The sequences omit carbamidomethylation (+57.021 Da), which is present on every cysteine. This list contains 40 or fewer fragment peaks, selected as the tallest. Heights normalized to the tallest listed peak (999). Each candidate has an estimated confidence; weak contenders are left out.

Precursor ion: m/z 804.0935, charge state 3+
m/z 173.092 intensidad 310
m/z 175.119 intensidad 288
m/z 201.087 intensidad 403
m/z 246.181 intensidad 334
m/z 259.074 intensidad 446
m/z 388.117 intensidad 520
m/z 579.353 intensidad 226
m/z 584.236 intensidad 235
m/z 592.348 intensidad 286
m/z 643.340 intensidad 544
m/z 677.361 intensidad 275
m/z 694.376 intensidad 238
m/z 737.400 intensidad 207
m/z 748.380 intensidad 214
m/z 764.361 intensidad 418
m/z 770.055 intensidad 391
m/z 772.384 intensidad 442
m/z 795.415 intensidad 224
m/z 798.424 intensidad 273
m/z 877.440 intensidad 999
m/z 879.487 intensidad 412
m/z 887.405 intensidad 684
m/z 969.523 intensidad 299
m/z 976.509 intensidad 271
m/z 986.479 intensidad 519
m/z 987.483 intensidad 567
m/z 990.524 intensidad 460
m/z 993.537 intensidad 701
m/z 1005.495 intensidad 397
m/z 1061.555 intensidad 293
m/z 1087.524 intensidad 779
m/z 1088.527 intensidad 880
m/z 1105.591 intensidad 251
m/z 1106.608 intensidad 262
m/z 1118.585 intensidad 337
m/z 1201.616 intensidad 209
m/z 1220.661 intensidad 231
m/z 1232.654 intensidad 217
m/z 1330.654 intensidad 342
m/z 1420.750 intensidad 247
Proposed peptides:
1. AESGKYQIIAENINGKDVAYVK [near certain]
Modified residues: none
Elemental formula: C107H172N28O35
Theoretical neutral mass: 2409.2540 Da
Backbone bonds with an ion: 13 of 21
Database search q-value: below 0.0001
Order not fixed by the main ion series: A1-E2, S3-K5, Y6-Q7, G15-K16, V18-Y20, V21-K22
Fragment annotation:
* 246.181 = y2
* 579.353 = y5
* 694.376 = y6
* 879.487 = y8
* 993.537 = y9
* 1106.608 = y10
* 1220.661 = y11
* 1420.750 = y13
* 969.523 = y17^2
* 1105.591 = y20^2
* 737.400 = y20^3
* 201.087 = b2
* 764.361 = b7
* 877.440 = b8
* 990.524 = b9
* 1061.555 = b10
* 976.509 = y9-NH3
* 173.092 = a2
* 798.424 = prec-NH3^3
Another precursor seems to contribute: EM[Oxidation]ELTVDEPIEER [z=2] - y1 175.119, y5 643.340, y6 772.384, y7 887.405, y8 986.479, y9 1087.524

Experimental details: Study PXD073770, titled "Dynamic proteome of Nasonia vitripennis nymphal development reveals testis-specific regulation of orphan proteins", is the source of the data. The sample under study is from Nasonia vitripennis. Digestion enzyme: trypsin. Measured on Q Exactive HF.